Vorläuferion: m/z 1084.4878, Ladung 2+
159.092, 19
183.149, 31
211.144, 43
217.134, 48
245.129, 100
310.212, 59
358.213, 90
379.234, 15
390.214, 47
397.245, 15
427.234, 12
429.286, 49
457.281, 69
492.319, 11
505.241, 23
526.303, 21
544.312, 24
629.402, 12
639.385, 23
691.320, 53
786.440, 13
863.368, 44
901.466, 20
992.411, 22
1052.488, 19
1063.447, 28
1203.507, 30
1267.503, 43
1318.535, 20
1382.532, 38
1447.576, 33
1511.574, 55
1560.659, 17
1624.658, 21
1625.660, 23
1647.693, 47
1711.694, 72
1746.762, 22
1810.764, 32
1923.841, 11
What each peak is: 159.092 Imm-W, 183.149 internal PI-CO, 211.144 internal PI, 217.134 a2+, 245.129 b2+, 310.212 internal PIV, 358.213 b3+, 390.214 y3+, 397.245 internal PIVS, 429.286 a4+, 457.281 b4+, 505.241 y4+, 526.303 b5-H2O+, 544.312 b5+, 639.385 b6-H2O+, 691.320 y5+, 786.440 b7+, 863.368 y7+, 901.466 b8+, 992.411 y8+, 1052.488 precursor-CH4SO++, 1063.447 y9+, 1203.507 y11-CH4SO+, 1267.503 y11+, 1318.535 y12-CH4SO+, 1382.532 y12+, 1447.576 y13-CH4SO+, 1511.574 y13+, 1560.659 y14-CH4SO+, 1624.658 y14+, 1625.660 y14+ iso1, 1647.693 y15-CH4SO+, 1711.694 y15+, 1746.762 y16-CH4SO+, 1810.764 y16+, 1923.841 y17+
Sequence: FPIVSIEDGM[+15.9949]AEGDWDGWK
Confidence: secure, 99%
Modifications: oxidation on M10
Molecular formula: C98H138N22O32S
Precursor mass error: +1.9 ppm
Intensity explained: 96%
Backbone bonds with an ion: 13 of 18
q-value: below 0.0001
Protein: Enolase (eno, Q0KCE2)
Taxon: Cupriavidus necator
Measured neutral mass: 2166.961 Da
Order not shown by the fragments: F1-P2, G9-M10, G13-D14, G17-K19

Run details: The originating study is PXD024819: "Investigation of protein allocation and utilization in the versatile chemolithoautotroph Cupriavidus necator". The sample analysed here came from Cupriavidus necator H16. The protease used was trypsin. Recorded with HCD fragmentation (instrument: Q Exactive HF).